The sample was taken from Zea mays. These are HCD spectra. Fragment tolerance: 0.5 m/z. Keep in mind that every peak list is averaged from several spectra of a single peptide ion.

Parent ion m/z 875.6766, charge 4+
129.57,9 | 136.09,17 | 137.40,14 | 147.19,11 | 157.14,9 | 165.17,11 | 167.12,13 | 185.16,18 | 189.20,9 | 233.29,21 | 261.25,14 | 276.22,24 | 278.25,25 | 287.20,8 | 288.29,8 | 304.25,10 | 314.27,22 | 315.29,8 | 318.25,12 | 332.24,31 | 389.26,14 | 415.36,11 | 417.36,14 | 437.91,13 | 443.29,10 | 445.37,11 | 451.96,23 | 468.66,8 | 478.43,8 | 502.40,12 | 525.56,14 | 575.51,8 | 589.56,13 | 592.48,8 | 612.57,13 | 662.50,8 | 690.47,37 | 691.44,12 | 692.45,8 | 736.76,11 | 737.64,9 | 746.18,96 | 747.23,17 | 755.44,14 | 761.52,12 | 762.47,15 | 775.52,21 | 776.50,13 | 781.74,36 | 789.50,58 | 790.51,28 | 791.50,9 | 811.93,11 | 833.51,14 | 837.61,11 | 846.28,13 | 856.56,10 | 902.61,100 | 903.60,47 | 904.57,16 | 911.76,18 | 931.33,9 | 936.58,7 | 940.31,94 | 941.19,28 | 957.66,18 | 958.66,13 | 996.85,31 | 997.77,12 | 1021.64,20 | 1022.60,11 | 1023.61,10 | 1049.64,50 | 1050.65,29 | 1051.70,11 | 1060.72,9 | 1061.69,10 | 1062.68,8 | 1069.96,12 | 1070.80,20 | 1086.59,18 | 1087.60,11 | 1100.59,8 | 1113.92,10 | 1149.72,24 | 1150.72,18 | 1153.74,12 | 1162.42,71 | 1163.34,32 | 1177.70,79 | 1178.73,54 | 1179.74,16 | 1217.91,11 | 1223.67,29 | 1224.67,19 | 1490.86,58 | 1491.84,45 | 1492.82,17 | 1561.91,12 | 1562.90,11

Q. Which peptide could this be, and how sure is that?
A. FRC[+57.0215]PEVLFQPSFIGMEAPGIHETTYNSIMK (confident)

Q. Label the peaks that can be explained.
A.
- 136.09: immonium Y
- 147.19: y1
- 261.25: y2-NH3
- 276.22: a2
- 278.25: y2
- 287.20: b2-NH3
- 304.25: b2
- 451.96: b7 2+
- 478.43: y4
- 525.56: b8 2+
- 575.51: y5-NH3
- 589.56: b9 2+
- 592.48: y5
- 612.57: y10 2+
- 690.47: b5
- 691.44: b5 iso1
- 746.18: y13 2+
- 755.44: y6
- 761.52: a6
- 781.74: y14 2+
- 789.50: b6
- 790.51: b6 iso1
- 846.28: y15 2+
- 856.56: y7
- 902.61: b7
- 903.60: b7 iso1
- 911.76: y16 2+
- 940.31: y17 2+
- 957.66: y8
- 958.66: y8 iso1
- 996.85: y18 2+
- 1021.64: a8
- 1049.64: b8
- 1050.65: b8 iso1
- 1086.59: y9
- 1087.60: y9 iso1
- 1113.92: y20 2+
- 1149.72: a9
- 1162.42: y21 2+
- 1177.70: b9
- 1178.73: b9 iso1
- 1223.67: y10
- 1224.67: y10 iso1
- 1490.86: y13
- 1491.84: y13 iso1
- 1561.91: y14
- 1562.90: y14 iso1

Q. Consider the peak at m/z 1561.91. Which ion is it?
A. The annotation at m/z 1561.91 is y14, which stands for the last 14 residues (APGIHETTYNSIMK), charge 1+.